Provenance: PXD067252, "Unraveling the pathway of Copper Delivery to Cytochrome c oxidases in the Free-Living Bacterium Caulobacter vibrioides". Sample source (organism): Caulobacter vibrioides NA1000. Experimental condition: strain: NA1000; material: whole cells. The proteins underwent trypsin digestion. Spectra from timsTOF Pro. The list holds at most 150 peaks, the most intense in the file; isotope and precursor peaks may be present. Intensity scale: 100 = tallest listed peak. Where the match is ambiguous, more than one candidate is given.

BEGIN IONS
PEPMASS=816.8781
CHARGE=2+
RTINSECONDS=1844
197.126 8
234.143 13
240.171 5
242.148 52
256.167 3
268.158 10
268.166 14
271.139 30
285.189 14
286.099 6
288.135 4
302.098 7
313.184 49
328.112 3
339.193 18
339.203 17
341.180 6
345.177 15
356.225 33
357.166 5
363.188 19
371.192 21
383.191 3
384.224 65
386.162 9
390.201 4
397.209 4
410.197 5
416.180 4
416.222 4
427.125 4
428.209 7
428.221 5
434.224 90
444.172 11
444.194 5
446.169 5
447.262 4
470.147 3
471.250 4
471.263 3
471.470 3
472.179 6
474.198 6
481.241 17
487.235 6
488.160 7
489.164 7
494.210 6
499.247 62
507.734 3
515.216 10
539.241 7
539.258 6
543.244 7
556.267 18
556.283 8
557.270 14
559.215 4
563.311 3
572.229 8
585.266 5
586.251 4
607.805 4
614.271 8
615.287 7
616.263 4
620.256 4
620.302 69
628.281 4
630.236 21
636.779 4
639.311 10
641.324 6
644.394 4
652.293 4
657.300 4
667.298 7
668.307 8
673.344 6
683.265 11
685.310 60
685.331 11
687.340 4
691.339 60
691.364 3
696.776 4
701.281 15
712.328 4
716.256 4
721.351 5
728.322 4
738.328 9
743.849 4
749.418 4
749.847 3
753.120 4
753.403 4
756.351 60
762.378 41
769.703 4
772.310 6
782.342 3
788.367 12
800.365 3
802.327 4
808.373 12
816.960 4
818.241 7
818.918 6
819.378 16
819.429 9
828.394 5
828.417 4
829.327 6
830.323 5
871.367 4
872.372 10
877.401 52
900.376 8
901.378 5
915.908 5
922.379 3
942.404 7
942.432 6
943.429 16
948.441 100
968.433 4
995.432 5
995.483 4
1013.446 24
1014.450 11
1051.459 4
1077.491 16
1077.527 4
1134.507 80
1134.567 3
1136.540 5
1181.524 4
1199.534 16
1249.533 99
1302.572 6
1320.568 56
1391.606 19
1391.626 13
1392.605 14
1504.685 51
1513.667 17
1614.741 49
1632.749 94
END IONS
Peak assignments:
  234.143 y2
  363.188 y3
  434.224 y4
  620.302 y5
  691.339 y6
  762.378 y7
  877.401 y8
  948.441 y9
  1077.491 y10
  539.241 y10^2
  1134.507 y11
  1249.533 y12
  1320.568 y13
  1391.606 y14
  1504.685 y15
  788.367 y16^2
  242.148 b3
  313.184 b4
  384.224 b5
  499.247 b6
  556.267 b7
  685.310 b8
  756.351 b9
  871.367 b10
  942.404 b11
  1013.446 b12
  1199.534 b13
  345.177 y3-H2O
  616.263 y12-H2O^2
  1302.572 y13-H2O
  743.849 y15-H2O^2
  481.241 b6-H2O
  667.298 b8-H2O
  738.328 b9-H2O
  995.432 b12-H2O
  1181.524 b13-H2O
  285.189 a4
  808.373 p-NH3^2
  1632.749 p
  256.167 int. ALA
  302.098 int. DGE
  371.192 int. LAAD
  474.198 int. WAES
  557.270 b7+i
  1014.450 b12+i
  1392.605 y14+i
Interpretation: GALAADGEADAAWAESK - very high
Monoisotopic mass: 1631.7427 Da; Mass error: -0.7 ppm; Explained intensity: 66%; Protein: 3-methylmercaptopropionyl-CoA dehydrogenase (CCNA_03504, A0A0H3CCF5); Organism: Caulobacter vibrioides; Order not shown by the fragments: S16-K17